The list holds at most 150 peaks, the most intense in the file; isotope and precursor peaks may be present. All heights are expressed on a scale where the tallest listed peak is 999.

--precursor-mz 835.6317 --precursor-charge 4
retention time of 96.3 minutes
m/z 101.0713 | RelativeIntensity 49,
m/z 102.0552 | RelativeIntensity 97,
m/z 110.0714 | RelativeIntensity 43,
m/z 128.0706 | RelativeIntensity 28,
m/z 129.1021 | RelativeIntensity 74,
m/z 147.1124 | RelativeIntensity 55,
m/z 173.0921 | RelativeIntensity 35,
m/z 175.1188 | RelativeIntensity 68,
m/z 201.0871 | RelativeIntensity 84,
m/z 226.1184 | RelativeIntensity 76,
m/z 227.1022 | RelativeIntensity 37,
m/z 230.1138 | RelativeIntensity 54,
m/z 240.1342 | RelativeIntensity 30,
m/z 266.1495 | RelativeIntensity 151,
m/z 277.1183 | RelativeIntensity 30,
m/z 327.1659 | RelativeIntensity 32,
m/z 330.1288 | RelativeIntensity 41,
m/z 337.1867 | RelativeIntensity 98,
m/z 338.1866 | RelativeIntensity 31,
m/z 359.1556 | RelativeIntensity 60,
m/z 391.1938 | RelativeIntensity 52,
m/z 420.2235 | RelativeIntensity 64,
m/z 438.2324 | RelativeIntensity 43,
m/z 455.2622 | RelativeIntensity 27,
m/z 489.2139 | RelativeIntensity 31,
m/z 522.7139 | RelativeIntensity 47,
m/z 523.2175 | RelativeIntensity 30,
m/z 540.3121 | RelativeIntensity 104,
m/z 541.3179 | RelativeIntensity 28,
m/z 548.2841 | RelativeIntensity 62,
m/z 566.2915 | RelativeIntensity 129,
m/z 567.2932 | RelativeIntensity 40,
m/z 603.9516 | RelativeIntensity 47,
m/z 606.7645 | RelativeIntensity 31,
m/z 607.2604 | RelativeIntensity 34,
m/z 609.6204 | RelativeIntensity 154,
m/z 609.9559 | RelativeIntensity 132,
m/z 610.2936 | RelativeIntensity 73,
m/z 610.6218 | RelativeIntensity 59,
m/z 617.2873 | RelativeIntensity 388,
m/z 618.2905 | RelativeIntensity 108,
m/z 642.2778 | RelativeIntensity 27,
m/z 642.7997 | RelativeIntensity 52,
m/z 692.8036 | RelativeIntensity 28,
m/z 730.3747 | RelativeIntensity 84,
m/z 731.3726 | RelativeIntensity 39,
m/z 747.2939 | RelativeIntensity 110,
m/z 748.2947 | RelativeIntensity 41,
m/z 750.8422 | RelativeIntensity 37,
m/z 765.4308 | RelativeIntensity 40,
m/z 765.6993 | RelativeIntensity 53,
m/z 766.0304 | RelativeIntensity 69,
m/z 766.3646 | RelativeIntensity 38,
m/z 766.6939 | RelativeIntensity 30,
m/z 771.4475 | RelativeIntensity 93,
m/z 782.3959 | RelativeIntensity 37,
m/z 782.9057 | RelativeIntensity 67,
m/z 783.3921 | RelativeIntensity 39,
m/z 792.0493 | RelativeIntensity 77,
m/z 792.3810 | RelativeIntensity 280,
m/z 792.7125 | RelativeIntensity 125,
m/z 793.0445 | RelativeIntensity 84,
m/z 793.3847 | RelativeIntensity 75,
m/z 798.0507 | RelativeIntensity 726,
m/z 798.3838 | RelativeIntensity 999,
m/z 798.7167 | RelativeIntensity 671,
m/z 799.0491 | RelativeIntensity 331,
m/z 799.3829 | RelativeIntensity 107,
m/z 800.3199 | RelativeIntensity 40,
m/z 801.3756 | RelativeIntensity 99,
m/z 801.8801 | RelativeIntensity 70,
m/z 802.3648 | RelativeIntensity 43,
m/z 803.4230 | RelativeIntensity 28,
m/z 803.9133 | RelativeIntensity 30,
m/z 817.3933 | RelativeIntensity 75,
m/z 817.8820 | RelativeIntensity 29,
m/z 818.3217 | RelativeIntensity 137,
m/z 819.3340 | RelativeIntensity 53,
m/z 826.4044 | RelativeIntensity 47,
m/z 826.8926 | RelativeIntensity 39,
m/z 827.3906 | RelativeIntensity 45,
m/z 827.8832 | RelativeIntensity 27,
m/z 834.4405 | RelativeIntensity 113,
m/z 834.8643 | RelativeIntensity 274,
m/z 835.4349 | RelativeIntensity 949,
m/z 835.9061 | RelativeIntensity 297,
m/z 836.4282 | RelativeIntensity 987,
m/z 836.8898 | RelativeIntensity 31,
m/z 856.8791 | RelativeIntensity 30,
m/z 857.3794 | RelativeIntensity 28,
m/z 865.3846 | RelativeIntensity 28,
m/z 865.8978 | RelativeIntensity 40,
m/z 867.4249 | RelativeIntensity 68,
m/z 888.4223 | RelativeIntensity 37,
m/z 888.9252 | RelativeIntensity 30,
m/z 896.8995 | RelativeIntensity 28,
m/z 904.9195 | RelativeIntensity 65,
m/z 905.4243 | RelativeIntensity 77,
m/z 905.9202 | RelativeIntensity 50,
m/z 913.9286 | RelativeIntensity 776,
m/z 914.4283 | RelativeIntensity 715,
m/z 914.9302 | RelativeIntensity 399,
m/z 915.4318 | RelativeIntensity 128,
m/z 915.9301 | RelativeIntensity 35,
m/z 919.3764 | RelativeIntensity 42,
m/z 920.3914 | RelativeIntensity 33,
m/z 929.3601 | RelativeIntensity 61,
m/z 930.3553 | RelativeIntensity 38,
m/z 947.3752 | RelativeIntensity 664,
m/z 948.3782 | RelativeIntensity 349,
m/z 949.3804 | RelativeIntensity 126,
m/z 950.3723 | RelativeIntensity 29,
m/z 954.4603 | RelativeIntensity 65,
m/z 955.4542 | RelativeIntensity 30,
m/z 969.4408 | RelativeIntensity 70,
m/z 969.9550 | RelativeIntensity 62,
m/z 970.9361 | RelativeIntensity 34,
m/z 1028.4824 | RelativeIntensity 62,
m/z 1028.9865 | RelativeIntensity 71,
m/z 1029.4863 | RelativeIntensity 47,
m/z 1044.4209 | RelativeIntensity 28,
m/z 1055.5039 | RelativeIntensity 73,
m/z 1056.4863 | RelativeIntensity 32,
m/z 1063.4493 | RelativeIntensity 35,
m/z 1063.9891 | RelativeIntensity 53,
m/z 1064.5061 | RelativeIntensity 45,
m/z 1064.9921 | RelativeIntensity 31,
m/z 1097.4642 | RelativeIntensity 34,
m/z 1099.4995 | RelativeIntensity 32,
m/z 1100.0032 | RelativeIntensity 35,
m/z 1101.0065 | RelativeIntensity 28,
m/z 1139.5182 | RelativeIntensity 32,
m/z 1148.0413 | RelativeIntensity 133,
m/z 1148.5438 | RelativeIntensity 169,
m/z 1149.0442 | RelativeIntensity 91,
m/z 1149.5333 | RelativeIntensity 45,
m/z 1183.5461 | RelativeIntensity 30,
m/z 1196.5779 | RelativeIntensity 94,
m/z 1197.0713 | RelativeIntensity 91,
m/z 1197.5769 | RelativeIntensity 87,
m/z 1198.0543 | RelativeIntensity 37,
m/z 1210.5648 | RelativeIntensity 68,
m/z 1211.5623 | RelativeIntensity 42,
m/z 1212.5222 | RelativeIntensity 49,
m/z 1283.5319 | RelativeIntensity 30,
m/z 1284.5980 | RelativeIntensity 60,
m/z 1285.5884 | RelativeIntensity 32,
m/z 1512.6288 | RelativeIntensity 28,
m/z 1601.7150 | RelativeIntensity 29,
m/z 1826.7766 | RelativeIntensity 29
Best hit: KC[Carbamidomethyl]EAEEAEPPAATQPQTSETQTSHLPESER via the M+1 peak (strong, 90%)
Molecular formula: C136H216N40O56S | Calculated mass: 3337.5005 Da | Cleavages seen: 22 of 29 | Source protein: Apoptotic chromatin condensation inducer in the nucleus (ACIN1, Q9UKV3) | Position in protein: 732-761 | Residues whose order the peaks leave open: K1-A4, S18-E19, P26-E27, S28-E29
Fragment annotation:
- 798.3838: y22^3 M+1
- 913.9286: y16^2
- 798.0507: y22^3
- 914.4283: y16^2 M+1
- 798.7167: y22^3 M+2
- 947.3752: b8
- 914.9302: y16^2 M+2
- 617.2873: y5
- 948.3782: b8 M+1
- 799.0491: y22^3 M+3
- 792.3810: y14-H2O^2
- 1148.5438: y21^2 M+1
- 609.6204: y16^3
- 266.1495: int(PPA)
- 818.3217: b7
- 1148.0413: y21^2
- 609.9559: y16^3 M+1
- 566.2915: int(PPAATQ)
- 915.4318: y16^2 M+3
- 949.3804: b8 M+2
- 747.2939: b6
- 618.2905: y5 M+1
- 801.3756: y14^2
- 337.1867: int(PPAA)
- 102.0552: E immonium
- 1196.5779: y22^2
- 1197.0713: y22^2 M+1
- 1149.0442: y21^2 M+2
- 1197.5769: y22^2 M+2
- 201.0871: int(EA)
- 730.3747: y6
- 905.4243: y16-H2O^2 M+1
- 226.1184: int(QP)
- 1055.5039: y9
- 610.2936: y16^3 M+2
- 1028.9865: y18^2 M+1
- 969.4408: y17-NH3^2
- 801.8801: y14^2 M+1
- 766.0304: y21^3 M+1
- 175.1188: y1
- 867.4249: y7
- 904.9195: y16-H2O^2
- 954.4603: y8
- 1028.4824: y18^2
- 929.3601: b8-H2O
- 359.1556: int(ETQ)
- 1284.5980: y11
- 230.1138: int(TQ)
- 765.6993: y21^3
- 1063.9891: y19^2
- 391.1938: y3
- 642.7997: y11^2
- 905.9202: y16-H2O^2 M+2
- 101.0713: Q immonium
- 1212.5222: b11
- 1029.4863: y18^2 M+2
- 522.7139: b9^2
- 438.2324: int(PPAAT)
- 110.0714: H immonium
- 919.3764: a8
- 748.2947: b6 M+1
- 330.1288: int(EAE)
- 567.2932: int(PPAATQ) M+1
- 800.3199: b7-H2O
- 731.3726: y6 M+1
- 930.3553: b8-H2O M+1
- 766.3646: y21^3 M+2
- 227.1022: int(EP)
- 750.8422: y13^2
- 1100.0032: y20^2 M+1
- 173.0921: int(AT)
- 607.2604: b11^2 M+1
- 327.1659: int(TQP)
- 1139.5182: y21-NH3^2
- 1099.4995: y20^2
- 606.7645: b11^2
- 338.1866: int(PPAA) M+1
- 489.2139: b4
- 766.6939: y21^3 M+3
- 1283.5319: b12
- 1183.5461: y10
- 856.8791: y15-NH3^2
- 240.1342: int(PAA)
- 523.2175: b9^2 M+1
- 1601.7150: y14
- 692.8036: b13^2
- 1044.4209: b9
- 1512.6288: b14
- 857.3794: y15-NH3^2 M+1
- 865.3846: y15^2
- 642.2778: b12^2

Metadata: The sample was sourced from Homo sapiens. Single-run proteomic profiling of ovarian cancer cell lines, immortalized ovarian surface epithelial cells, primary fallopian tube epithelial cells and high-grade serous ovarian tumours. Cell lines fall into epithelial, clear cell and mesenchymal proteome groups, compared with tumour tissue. Experimental condition: material: cell line; strain: TYKNUCP. The protein sample was treated with trypsin for digestion. For these spectra the fragmentation method was HCD.